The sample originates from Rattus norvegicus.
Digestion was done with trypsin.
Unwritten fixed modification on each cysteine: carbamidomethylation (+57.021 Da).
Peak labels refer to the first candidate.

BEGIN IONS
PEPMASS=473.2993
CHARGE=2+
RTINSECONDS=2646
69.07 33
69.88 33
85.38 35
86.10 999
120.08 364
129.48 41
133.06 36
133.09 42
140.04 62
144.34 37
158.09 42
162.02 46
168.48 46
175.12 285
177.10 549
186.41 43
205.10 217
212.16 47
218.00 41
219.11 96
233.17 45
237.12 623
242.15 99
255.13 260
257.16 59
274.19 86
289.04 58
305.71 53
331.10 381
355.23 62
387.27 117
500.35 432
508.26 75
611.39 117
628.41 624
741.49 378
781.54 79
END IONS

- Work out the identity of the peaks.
  - imm. L/I, 86.10
- imm. F, 120.08
- y1-NH3, 158.09
- y1, 175.12
- a2, 177.10
- b2, 205.10
- IQ internal, 242.15
- y2-NH3, 257.16
- y2, 274.19
- IQL internal, 355.23
- y3, 387.27
- y4, 500.35
- y5-NH3, 611.39
- y5, 628.41
- y6, 741.49

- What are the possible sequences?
  GFIQLLVR [firm, 99%]

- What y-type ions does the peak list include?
  y1, y2, y3, y4, y5 and y6.